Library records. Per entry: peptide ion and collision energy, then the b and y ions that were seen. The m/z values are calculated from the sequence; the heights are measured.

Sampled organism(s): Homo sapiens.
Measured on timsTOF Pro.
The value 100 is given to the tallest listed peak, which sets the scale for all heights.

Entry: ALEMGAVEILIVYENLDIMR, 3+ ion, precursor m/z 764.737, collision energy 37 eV
306.159 31 y2+
314.171 52 b3+
419.243 54 y3+
445.212 39 b4+
502.233 85 b5+
527.255 56 y8++
534.270 27 y4+
573.270 100 b6+
633.332 40 y10++
647.354 39 y5+
672.339 14 b7+
746.416 89 y12++
761.397 40 y6+
801.381 10 b8+
890.440 46 y7+
914.465 11 b9+
1027.549 23 b10+
1053.503 48 y8+
1140.633 24 b11+
1152.572 23 y9+
1265.656 45 y10+

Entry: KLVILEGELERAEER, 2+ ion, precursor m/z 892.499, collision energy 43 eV
242.186 98 b2+
304.162 100 y2+
341.255 19 b3+
433.204 22 y3+
454.339 8 b4+
504.241 37 y4+
567.423 52 b5+
660.342 8 y5+
696.465 18 b6+
789.385 40 y6+
882.529 36 b8+
902.469 47 y7+
995.614 8 b9+
1088.533 46 y9+
1351.794 10 b12+
1480.837 22 b13+

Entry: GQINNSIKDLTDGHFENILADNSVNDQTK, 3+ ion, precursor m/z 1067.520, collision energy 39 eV
299.171 82 b3+
491.246 37 y4+
527.257 58 b5+
542.293 63 b10++
605.289 86 y5+
659.336 65 y12++
704.357 42 y6+
747.371 60 b14++
791.389 57 y7+
820.905 74 b15++
855.468 32 b8+
885.426 71 b16++
905.432 48 y8+
922.942 85 y16++
942.448 45 b17++
951.453 91 y17++
970.495 32 b9+
998.990 75 b18++
1020.459 17 y9+
1055.532 100 b19++
1059.490 63 y19++
1083.579 66 b10+
1091.050 54 b20++
1091.496 20 y10+
1116.032 32 y20++
1148.564 86 b21++
1173.546 15 y21++
1204.580 72 y11+
1205.585 37 b22++
1298.635 57 b24++
1299.654 68 b12+
1413.170 17 b26++

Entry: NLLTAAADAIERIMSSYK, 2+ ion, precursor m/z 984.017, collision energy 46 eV
228.134 39 b2+
341.218 56 b3+
442.266 39 b4+
513.303 34 b5+
728.365 100 y6+
884.466 31 y7+
1570.826 14 b15+
1626.816 9 y15+

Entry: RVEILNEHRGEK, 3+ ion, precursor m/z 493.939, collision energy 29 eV
256.177 25 b2+
313.672 22 y5++
363.219 69 b6++
385.219 100 b3+
435.215 59 y7++
496.270 41 b8++
498.303 68 b4+
602.831 30 b10++
611.388 57 b5+
612.820 45 y10++
626.337 32 y5+
662.354 16 y11++
667.352 58 b11++
725.430 46 b6+
755.379 67 y6+
854.473 8 b7+
869.422 19 y7+
982.506 25 y8+

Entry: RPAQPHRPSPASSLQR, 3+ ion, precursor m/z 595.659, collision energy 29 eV
422.238 100 b7++
453.257 29 b4+
590.326 82 y5+
685.358 39 b13++
741.900 80 b14++
758.416 74 y7+
805.929 89 b15++
814.934 47 y15++

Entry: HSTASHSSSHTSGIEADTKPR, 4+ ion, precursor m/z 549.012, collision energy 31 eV
225.098 35 b2+
272.172 9 y2+
311.141 65 b6++
400.267 44 y3+
408.714 54 y7++
484.215 22 b5+
501.314 100 y4+
510.218 60 b10++
537.283 53 y10++
587.807 39 y11++
616.341 26 y5+
621.274 20 b6+
632.769 40 b13++
656.336 30 y12++
687.378 65 y6+
689.311 33 b14++
708.306 62 b7+
795.338 38 b8+
816.421 83 y7+
882.370 27 b9+
986.527 21 y9+
1073.559 9 y10+
1120.477 45 b11+